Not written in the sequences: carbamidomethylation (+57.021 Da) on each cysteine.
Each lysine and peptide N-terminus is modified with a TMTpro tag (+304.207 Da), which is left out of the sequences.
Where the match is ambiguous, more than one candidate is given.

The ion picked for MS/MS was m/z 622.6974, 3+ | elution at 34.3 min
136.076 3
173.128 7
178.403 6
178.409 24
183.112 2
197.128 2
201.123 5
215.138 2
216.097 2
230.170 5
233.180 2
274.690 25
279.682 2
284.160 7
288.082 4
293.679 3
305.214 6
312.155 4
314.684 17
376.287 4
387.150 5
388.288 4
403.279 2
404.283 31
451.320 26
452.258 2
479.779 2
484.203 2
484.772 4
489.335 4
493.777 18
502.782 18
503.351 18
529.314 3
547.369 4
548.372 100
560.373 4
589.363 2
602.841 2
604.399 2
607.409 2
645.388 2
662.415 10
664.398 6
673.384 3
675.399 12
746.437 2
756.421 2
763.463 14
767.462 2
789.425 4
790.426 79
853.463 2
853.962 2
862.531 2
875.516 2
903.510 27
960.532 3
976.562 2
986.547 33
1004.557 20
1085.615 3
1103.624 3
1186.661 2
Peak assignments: 451.320 is y1 +K, 548.372 is y2 +P, 274.690 is y2²⁺, 662.415 is y3 +N, 763.463 is y4 +T, 862.531 is y5 +V, 404.283 is b1 +V, 503.351 is b2 +V, 560.373 is b3 +G, 675.399 is b4 +D, 790.426 is b5 +D, 903.510 is b6 +L, 1004.557 is b7 +T, 1103.624 is b8 +V, 645.388 is y3-NH3, 746.437 is y4-NH3, 986.547 is b7-H2O, 1085.615 is b8-H2O, 1186.661 is b9-H2O, 376.287 is a1, 875.516 is a6, 976.562 is a7, 173.128 is int. TV-CO, 183.112 is int. TV-H2O, 197.128 is int. LT-H2O, 201.123 is int. TV, 215.138 is int. LT, 216.097 is int. TN, 288.082 is int. GDD, 387.150 is int. VGDD, 305.214 is tag ion
Hits:
1. VVGDDLTVTNPK, 99%
Mods: only the fixed ones
Formula: C70[13C]14H142N16[15N]4O26
Precursor mass error: -2.8 ppm
Backbone bonds with an ion: 11 of 11
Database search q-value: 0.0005
Cleavage: one end was not made by the enzyme
Order taken from the database: none

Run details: This sample is of Homo sapiens origin. Enzymatic digestion was performed using trypsin. Mass spectrometer Orbitrap Fusion Lumos, fragmentation HCD.